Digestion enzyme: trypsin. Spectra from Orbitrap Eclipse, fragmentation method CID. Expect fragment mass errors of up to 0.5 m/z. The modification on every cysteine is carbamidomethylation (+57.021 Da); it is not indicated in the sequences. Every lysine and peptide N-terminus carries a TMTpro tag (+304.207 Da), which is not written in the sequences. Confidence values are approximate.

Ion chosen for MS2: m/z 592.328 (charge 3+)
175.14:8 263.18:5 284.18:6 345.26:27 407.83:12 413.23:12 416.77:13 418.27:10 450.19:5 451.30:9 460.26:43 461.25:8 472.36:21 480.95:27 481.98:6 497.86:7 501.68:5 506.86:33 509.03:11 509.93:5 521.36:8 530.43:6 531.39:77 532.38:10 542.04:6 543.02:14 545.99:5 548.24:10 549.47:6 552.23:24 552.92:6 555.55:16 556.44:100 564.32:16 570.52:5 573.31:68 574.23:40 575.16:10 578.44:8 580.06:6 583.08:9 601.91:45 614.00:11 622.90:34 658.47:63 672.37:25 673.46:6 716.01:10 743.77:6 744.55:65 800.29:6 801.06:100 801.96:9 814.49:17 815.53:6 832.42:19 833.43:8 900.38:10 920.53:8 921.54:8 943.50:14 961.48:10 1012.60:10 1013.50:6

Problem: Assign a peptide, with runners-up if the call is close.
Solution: LLPGEECVLDGLR [99%]

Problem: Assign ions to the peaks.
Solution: 175.14 y(1), 345.26 y(3), 407.83 y(7)-H2O++ or b(5)++, 416.77 y(7)++, 418.27 b(1), 460.26 y(4), 461.25 y(4) iso1, 472.36 b(6)++ or y(8)-H2O++, 531.39 b(2), 532.38 b(2) iso1, 545.99 y(9)++, 552.23 b(7)++, 573.31 y(5), 601.91 b(8)++, 614.00 y(11)-H2O++, 622.90 y(11)++, 658.47 b(9)++, 672.37 y(6), 673.46 y(6) iso1, 716.01 b(10)++, 744.55 b(11)++, 801.06 b(12)++, 814.49 b(5), 815.53 b(5) iso1, 832.42 y(7), 833.43 y(7) iso1, 943.50 b(6), 961.48 y(8)

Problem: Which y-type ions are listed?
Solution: y1, y3, y4, y5, y6, y7, y8, y9 and y11.

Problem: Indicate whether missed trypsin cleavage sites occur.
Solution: The peptide contains none.

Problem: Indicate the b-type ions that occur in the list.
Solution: b1, b2, b5, b6, b7, b8, b9, b10, b11 and b12.

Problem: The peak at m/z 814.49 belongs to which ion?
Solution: At m/z 814.49: b(5), corresponding to the first 5 residues (LLPGE), charge 1+.